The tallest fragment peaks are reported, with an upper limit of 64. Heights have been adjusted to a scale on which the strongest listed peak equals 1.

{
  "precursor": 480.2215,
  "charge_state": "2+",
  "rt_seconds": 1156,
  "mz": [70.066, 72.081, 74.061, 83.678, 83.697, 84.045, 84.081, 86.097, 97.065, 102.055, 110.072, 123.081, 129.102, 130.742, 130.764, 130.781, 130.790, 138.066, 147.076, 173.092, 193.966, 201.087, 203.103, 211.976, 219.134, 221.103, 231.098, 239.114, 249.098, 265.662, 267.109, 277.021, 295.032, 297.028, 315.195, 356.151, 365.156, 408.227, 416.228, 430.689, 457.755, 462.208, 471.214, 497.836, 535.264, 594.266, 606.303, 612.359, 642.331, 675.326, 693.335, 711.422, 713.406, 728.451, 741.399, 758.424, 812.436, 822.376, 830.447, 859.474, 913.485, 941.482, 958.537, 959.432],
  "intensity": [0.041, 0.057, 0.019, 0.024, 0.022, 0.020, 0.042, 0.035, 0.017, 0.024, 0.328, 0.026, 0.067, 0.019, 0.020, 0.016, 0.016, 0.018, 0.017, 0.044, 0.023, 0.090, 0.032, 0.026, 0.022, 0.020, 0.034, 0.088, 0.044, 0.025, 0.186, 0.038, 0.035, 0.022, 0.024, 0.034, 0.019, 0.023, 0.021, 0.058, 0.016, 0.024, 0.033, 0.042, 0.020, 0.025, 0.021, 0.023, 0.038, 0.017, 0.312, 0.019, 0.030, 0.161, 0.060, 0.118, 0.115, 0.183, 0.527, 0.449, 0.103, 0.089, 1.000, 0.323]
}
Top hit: HESACGRTV [high, 99%]
Modifications: none
Chemical formula: C37H62N14O14S
Theoretical neutral mass: 958.4291 Da
Mass error: -0.6 ppm
Cleavages seen: 5 of 8
From protein: TNF receptor-associated factor 1 (TRAF1, Q13077)
Residues: 281-289
Measured neutral mass: 958.428 Da
Assignments: 219.134 (y2) | 535.264 (y5) | 606.303 (y6) | 693.335 (y7) | 822.376 (y8) | 267.109 (b2) | 675.326 (y7-H2O) | 249.098 (b2-H2O) | 239.114 (a2) | 471.214 (precursor-H2O++) | 959.432 (precursor) | 72.081 (imm V) | 74.061 (imm T) | 84.045 (imm E-H2O) | 102.055 (imm E) | 110.072 (imm H)

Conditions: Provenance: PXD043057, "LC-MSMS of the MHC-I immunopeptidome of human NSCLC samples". The sample comes from Homo sapiens. The sample: material: lung tumor tissue; clinical group: non-small cell lung carcinoma; extract: MHC class I immunoprecipitation (W6/32), eluted peptides. No digest: the peptides were measured without adding a protease. The experiment used orbitrap as its mass spectrometer.